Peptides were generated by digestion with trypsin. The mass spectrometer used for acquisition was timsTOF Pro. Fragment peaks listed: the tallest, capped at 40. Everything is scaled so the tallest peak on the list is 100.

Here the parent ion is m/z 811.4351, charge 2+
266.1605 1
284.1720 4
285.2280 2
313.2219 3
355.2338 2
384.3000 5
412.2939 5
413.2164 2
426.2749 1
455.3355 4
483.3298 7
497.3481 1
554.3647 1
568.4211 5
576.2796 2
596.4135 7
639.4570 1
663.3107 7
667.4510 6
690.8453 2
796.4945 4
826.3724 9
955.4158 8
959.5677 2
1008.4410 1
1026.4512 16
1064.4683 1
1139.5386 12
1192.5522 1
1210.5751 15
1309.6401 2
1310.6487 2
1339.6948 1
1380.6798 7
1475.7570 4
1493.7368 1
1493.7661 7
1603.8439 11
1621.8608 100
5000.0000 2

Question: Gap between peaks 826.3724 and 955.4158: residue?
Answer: With a residue mass of 129.0426, glutamate (E) matches the gap of 129.0434.

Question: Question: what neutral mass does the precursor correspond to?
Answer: Evaluating 2 × (m/z − 1.00728) gives 1620.856 Da.

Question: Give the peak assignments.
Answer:
  284.1720 y2+
  413.2164 y3+
  576.2796 y4+
  663.3107 y5+
  826.3724 y6+
  955.4158 y7+
  1026.4512 y8+
  1139.5386 y9+
  1210.5751 y10+
  1309.6401 y11+
  1380.6798 y12+
  690.8453 y12++
  1493.7661 y13+
  313.2219 b3+
  412.2939 b4+
  483.3298 b5+
  596.4135 b6+
  667.4510 b7+
  796.4945 b8+
  1475.7570 b13+
  266.1605 y2-H2O+
  1008.4410 y8-H2O+
  285.2280 a3+
  384.3000 a4+
  455.3355 a5+
  568.4211 a6+
  639.4570 a7+
  1621.8608 p+
  355.2338 internal IAVA
  1310.6487 y11+ M+1

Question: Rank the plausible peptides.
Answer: KIAVALAEYSYEHK [0.99]

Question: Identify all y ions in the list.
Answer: y2, y3, y4, y5, y6, y7, y8, y9, y10, y11, y12 and y13.